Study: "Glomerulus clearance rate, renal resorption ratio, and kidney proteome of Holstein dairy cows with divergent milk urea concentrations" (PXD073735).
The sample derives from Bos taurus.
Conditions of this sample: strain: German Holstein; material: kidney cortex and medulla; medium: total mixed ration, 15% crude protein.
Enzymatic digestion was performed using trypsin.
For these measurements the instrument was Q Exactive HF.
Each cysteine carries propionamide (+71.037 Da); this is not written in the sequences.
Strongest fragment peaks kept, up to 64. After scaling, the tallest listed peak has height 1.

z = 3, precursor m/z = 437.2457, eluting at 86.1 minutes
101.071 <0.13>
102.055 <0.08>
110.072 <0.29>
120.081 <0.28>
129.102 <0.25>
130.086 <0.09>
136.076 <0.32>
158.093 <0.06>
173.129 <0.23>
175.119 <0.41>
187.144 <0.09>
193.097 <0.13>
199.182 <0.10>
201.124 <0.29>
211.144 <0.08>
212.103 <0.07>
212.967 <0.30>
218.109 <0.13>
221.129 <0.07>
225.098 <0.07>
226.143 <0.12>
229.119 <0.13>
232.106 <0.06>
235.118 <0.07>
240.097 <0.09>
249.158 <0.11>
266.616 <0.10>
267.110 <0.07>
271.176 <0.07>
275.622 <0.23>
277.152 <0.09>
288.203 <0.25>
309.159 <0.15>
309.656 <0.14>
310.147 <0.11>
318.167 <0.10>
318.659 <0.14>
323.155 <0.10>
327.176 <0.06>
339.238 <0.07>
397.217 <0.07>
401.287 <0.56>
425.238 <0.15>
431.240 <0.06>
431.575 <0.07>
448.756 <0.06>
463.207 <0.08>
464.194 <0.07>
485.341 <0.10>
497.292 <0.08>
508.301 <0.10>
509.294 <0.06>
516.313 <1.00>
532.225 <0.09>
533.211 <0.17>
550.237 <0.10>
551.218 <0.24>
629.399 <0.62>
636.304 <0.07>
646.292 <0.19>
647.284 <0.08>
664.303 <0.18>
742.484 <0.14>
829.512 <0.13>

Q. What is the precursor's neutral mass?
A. (m/z − 1.00728) × 3 = 1308.715 Da.

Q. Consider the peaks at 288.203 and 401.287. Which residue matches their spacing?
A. Gap 113.084: leucine or isoleucine (L/I), residue mass 113.084.

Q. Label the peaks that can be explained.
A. 101.071 is a(1) | 110.072 is Imm-H | 158.093 is y(1)-NH3 | 173.129 is internal-SI-CO | 175.119 is y(1) | 201.124 is internal-SI | 225.098 is internal-SH | 229.119 is internal-LD | 232.106 is b(4)-H2O²⁺ | 240.097 is b(2)-NH3 | 271.176 is y(2)-NH3 | 275.622 is b(5)-H2O²⁺ | 288.203 is y(2) | 401.287 is y(3) | 431.240 is parent-H2O³⁺ | 431.575 is parent-H2O³⁺ 13C | 463.207 is b(4)-H2O | 464.194 is b(4)-NH3 | 516.313 is y(4) | 550.237 is b(5)-H2O | 551.218 is b(5)-NH3 | 629.399 is y(5) | 664.303 is b(6)-NH3 | 742.484 is y(6) | 829.512 is y(7)

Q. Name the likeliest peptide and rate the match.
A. QQSHSILDLIR
Reliability: almost certain, 99%

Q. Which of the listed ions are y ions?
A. y1, y2, y3, y4, y5, y6 and y7.